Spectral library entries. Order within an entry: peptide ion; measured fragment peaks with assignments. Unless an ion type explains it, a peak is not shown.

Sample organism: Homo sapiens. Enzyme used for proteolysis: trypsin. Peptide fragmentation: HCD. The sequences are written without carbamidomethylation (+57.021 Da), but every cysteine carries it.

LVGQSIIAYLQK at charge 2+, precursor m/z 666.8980
129.103 9 y1-H2O
136.077 8 immonium Y
147.115 6 y1
185.166 100 a2
186.090 11 internal GQ
213.162 35 b2
242.155 6 internal LQ
258.147 16 y2-NH3
275.174 12 y2
385.247 10 internal SIIA
388.260 18 y3
551.326 33 y4
598.367 16 b6
622.364 39 y5
735.446 46 y6
848.534 28 y7
935.569 53 y8
1120.649 76 y10
Confidence: almost certain, 99%